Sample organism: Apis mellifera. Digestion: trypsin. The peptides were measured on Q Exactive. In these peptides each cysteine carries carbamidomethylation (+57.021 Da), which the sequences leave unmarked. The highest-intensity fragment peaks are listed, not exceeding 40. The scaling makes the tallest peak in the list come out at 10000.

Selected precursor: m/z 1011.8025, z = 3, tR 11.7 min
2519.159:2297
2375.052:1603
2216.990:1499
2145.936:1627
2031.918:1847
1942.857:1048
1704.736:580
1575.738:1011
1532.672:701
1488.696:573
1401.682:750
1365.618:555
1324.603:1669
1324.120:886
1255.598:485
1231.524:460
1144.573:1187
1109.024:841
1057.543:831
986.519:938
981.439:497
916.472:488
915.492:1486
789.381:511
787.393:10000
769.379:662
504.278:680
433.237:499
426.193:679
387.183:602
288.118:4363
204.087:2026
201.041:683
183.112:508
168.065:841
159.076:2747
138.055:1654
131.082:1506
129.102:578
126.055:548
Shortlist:
1. SAEVGAGSSAANAQQESSEQSAAKPGEASQAK	probable
Intensity explained: 65%; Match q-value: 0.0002; Organism: Apis mellifera
Ion assignments: 433.237 -> y4 | 504.278 -> y5 | 787.393 -> y8 | 915.492 -> y9 | 986.519 -> y10 | 1057.543 -> y11 | 1144.573 -> y12 | 1401.682 -> y14 | 1575.738 -> y16 | 2031.918 -> y20 | 1109.024 -> y22 2+ | 2519.159 -> y26 | 1324.120 -> y28 2+ | 159.076 -> b2 | 288.118 -> b3 | 387.183 -> b4 | 129.102 -> y1-H2O | 769.379 -> y8-H2O | 426.193 -> b5-H2O | 131.082 -> a2